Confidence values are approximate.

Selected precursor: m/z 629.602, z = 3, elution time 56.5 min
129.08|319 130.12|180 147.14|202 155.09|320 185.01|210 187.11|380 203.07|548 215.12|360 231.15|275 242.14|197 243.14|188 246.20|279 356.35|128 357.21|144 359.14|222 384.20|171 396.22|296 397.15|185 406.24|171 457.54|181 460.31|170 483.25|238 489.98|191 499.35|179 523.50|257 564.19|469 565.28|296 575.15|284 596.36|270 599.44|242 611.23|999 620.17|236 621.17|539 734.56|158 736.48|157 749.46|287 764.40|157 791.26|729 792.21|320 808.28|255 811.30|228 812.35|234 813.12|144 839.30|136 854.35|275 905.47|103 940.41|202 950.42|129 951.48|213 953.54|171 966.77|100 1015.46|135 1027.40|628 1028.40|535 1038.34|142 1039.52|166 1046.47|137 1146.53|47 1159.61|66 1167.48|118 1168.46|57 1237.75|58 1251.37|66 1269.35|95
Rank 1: DVGLAYTESC[Carbamidomethyl]PEC[Carbamidomethyl]TER
ID confidence: confident, 99%
Theoretical neutral mass: 1885.7822 Da
Explained intensity: 23%
Backbone bonds with an ion: 7 of 15
Residues whose order the peaks leave open: D1-V2, L4-T7, P11-C13, T14-R16
Identified fragments: 187.11 a2, 203.07 y3^2, 215.12 b2, 357.21 a4, 396.22 y6^2, 791.26 y6, 792.21 y6 iso1, 808.28 y13^2, 951.48 y7, 1038.34 y8, 1167.48 y9, 1168.46 y9 iso1, 1251.37 y10-17

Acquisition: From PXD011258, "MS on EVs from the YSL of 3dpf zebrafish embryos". Sample: Danio rerio. Experimental condition: material: extracellular vesicles. The sample was digested using trypsin. Tandem mass spectra were obtained on LTQ Orbitrap by means of HCD fragmentation. The fragment scans are low resolution (about ±0.5 m/z).